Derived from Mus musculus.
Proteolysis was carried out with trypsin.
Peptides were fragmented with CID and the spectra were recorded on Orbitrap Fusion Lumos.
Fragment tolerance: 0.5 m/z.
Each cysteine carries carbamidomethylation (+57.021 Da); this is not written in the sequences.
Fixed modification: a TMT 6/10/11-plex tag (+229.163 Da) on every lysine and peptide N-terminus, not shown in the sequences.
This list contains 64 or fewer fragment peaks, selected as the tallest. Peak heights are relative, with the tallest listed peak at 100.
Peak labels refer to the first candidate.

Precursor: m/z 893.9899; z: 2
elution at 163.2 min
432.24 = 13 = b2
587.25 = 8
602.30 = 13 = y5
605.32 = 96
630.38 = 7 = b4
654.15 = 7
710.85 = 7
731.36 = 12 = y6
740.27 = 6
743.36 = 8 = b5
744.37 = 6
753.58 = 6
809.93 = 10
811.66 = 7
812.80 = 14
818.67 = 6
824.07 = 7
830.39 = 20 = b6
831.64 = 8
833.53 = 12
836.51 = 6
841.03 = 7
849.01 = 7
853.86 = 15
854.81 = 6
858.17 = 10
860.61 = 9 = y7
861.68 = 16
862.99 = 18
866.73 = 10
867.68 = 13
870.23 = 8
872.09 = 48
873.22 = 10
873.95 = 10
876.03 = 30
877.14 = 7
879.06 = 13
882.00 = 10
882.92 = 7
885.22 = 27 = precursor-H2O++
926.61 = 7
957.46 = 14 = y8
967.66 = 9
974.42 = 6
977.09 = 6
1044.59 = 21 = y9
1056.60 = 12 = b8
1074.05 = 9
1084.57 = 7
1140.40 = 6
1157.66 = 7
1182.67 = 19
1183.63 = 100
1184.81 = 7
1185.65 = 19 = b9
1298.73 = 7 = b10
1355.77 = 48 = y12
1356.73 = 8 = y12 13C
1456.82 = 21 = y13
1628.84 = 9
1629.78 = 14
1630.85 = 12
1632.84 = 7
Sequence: TTPTLSPEELLNSR
Match probability: 0.99
Monoisotopic mass: 1785.9675 Da
Share of listed intensity explained: 28%
Bonds covered: 9 of 13
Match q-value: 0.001
Neutral mass: 1785.965 Da